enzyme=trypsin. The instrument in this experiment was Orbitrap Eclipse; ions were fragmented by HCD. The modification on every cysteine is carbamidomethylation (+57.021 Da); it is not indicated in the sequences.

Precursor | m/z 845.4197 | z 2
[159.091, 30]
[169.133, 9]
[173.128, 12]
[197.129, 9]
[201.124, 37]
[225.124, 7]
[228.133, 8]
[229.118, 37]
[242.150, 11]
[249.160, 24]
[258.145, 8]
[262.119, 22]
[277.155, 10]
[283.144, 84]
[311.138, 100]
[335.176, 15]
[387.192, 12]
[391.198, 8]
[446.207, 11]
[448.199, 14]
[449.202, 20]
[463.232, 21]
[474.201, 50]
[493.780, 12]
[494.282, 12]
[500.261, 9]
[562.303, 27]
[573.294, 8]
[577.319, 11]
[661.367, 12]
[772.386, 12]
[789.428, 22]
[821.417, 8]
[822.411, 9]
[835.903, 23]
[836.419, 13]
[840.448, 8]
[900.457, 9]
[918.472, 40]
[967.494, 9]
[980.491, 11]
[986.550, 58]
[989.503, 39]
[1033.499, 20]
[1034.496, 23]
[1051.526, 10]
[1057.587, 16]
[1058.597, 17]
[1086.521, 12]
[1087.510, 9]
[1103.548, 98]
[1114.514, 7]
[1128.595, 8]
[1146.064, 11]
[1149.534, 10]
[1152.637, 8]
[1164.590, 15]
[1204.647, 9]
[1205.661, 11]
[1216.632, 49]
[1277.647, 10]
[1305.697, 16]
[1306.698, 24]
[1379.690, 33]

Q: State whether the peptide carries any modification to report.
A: The answer is no.

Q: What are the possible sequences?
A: YFYINAEQVVQGMK
Confidence in the match: firm

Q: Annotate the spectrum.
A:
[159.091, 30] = none
[169.133, 9] = none
[173.128, 12] = none
[197.129, 9] = none
[201.124, 37] = none
[225.124, 7] = none
[228.133, 8] = internal-IN
[229.118, 37] = none
[242.150, 11] = none
[249.160, 24] = internal-YI-CO
[258.145, 8] = none
[262.119, 22] = none
[277.155, 10] = internal-YI
[283.144, 84] = a2
[311.138, 100] = b2
[335.176, 15] = y3
[387.192, 12] = none
[391.198, 8] = internal-YIN
[446.207, 11] = a3
[448.199, 14] = none
[449.202, 20] = none
[463.232, 21] = y4
[474.201, 50] = b3
[493.780, 12] = none
[494.282, 12] = none
[500.261, 9] = none
[562.303, 27] = y5
[573.294, 8] = none
[577.319, 11] = none
[661.367, 12] = y6
[772.386, 12] = none
[789.428, 22] = y7
[821.417, 8] = none
[822.411, 9] = none
[835.903, 23] = none
[836.419, 13] = precursor-H2O^2
[840.448, 8] = none
[900.457, 9] = y8-H2O
[918.472, 40] = y8
[967.494, 9] = none
[980.491, 11] = none
[986.550, 58] = none
[989.503, 39] = y9
[1033.499, 20] = none
[1034.496, 23] = none
[1051.526, 10] = none
[1057.587, 16] = none
[1058.597, 17] = none
[1086.521, 12] = y10-NH3
[1087.510, 9] = none
[1103.548, 98] = y10
[1114.514, 7] = none
[1128.595, 8] = none
[1146.064, 11] = none
[1149.534, 10] = none
[1152.637, 8] = none
[1164.590, 15] = none
[1204.647, 9] = none
[1205.661, 11] = none
[1216.632, 49] = y11
[1277.647, 10] = none
[1305.697, 16] = none
[1306.698, 24] = none
[1379.690, 33] = y12
Probably mixed in: VETGVLKPGM(+15.99)VVTFAPVNVTTEVK [z=3] - 229.118 -> b2, 577.319 -> y5, 986.550 -> y9, 1057.587 -> y10, 1204.647 -> y11, 1305.697 -> y12